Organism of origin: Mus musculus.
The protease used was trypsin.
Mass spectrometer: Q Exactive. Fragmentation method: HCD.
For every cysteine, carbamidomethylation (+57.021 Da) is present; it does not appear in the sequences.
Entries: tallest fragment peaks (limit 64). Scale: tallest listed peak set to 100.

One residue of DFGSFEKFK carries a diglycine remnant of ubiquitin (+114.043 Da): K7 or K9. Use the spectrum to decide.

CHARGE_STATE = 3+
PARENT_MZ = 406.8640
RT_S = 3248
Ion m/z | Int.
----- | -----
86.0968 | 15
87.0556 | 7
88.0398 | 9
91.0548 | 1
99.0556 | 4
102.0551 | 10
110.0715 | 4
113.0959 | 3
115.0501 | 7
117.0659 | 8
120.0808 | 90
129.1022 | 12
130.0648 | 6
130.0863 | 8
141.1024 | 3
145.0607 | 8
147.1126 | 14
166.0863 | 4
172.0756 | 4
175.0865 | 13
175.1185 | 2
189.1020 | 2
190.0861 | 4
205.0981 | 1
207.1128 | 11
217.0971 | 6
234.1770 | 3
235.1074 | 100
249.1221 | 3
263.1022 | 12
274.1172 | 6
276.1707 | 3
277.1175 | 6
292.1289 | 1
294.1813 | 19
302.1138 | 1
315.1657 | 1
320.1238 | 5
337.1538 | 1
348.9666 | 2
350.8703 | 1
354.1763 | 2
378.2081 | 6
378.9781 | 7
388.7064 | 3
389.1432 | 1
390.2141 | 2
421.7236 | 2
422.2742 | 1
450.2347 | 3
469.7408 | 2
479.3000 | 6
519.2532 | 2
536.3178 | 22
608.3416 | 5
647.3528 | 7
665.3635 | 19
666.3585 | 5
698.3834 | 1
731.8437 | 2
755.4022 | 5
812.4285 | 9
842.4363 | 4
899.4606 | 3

Assigned site K7: DFGSFEK(gg)FK. K7 accounts for y_1 at 147.1126 and y_2 at 294.1813, which K9 cannot do.

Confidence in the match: secure
Annotation: 88.0398 (a_1), 102.0551 (imm(E)), 117.0659 (int. GS-28), 120.0808 (imm(F)), 129.1022 (y_1-18), 130.0863 (y_1-17), 145.0607 (int. GS), 147.1126 (y_1), 205.0981 (int. FG), 235.1074 (a_2), 249.1221 (int. FE-28), 263.1022 (b_2), 276.1707 (y_2-18), 277.1175 (int. FE), 292.1289 (a_3), 294.1813 (y_2), 302.1138 (b_3-18), 320.1238 (b_3), 389.1432 (b_4-18), 390.2141 (int. K(gg)F), 450.2347 (y_6^2+), 469.7408 (y_7-18^2+), 519.2532 (int. FEK(gg)), 536.3178 (y_3), 647.3528 (y_4-18), 665.3635 (y_4), 812.4285 (y_5), 899.4606 (y_6)